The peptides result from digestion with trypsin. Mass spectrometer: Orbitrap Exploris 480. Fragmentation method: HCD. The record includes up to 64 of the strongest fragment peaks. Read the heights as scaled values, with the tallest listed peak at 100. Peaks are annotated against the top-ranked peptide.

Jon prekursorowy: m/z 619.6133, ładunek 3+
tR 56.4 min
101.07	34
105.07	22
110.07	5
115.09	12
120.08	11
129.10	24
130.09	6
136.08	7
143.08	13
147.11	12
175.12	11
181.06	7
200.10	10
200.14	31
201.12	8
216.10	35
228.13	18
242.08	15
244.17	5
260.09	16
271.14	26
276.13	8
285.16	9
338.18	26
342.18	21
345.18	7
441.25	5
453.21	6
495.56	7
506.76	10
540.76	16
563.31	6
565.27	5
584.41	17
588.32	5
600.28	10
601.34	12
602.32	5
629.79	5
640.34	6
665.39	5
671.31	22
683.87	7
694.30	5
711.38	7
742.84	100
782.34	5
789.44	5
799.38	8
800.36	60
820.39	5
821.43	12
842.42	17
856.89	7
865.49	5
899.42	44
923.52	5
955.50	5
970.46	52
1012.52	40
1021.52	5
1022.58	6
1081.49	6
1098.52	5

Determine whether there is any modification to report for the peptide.
No reportable modification.

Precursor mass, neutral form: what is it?
A neutral mass of 1855.818 Da follows from (m/z − 1.00728) × 3.

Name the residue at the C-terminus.
Residue: arginine (R).

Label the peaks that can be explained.
y1 = 175.12 | y8^2 = 565.27 | y9^2 = 629.79 | y10^2 = 694.30 | y11^2 = 742.84 | y12^2 = 799.38 | y13^2 = 856.89 | b3 = 260.09 | b3-H2O = 242.08 | Imm-Y = 136.08

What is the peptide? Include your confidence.
GSDIPEEDRDYYLER (prob. 99%)
Probable co-eluting peptide: NIGIMAHIDAGK, 2+, precursor 620.33. Ions: y1 = 147.11 | b2 = 228.13 | b3 = 285.16 | y6 = 640.34 | y7 = 711.38 | y8 = 842.42 | y9 = 955.50 | y10 = 1012.52